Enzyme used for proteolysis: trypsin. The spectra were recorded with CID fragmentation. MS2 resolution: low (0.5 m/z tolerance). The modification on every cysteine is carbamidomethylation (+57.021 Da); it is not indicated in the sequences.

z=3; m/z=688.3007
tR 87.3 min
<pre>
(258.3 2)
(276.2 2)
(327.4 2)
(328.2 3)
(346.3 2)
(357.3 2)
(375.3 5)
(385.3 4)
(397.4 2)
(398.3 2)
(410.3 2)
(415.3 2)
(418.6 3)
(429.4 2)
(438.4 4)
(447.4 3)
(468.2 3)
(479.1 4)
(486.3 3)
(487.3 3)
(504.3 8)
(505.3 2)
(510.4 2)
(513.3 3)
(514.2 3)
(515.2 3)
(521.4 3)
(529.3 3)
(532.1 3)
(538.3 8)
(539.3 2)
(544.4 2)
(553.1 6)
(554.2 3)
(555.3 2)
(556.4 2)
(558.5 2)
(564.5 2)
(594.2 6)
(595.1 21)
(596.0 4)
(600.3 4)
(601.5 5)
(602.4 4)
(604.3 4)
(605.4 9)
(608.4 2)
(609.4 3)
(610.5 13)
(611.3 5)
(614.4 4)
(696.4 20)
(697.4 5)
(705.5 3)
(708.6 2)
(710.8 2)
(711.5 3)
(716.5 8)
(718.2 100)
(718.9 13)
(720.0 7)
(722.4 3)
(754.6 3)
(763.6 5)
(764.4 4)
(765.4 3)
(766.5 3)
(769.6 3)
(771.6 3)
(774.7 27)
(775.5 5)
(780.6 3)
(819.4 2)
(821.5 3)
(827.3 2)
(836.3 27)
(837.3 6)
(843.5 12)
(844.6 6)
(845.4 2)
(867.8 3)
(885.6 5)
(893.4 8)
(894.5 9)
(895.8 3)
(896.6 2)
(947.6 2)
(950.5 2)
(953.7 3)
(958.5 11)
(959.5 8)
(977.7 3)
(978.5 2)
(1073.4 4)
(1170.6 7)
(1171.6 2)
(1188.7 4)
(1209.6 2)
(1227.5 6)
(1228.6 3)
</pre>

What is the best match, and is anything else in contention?
RMSEQGM(+15.99)GPDDFASYVEK
Estimated confidence: 0.85
Runners-up: RM(+15.99)SEQGMGPDDFASYVEK - 0.15
Same sequence; the site is what is uncertain.

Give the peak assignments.
y6 696.4 | b11++ 610.5 | y7 843.5 | y8 958.5 | b16++ 894.5 | y11-H2O++ 605.4 | b4 504.3 | b8 893.4 | y13++ 716.5 | y8 M+1 959.5 | y4 538.3 | y10 1170.6 | y7 M+1 844.6 | y6 M+1 697.4 | y9 1073.4 | b4-H2O 486.3 | y10 M+1 1171.6 | y4 M+1 539.3 | y5-NH3 608.4 | y2 276.2 | b4 M+1 505.3

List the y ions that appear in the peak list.
y2, y4, y6, y7, y8, y9, y10 and y13.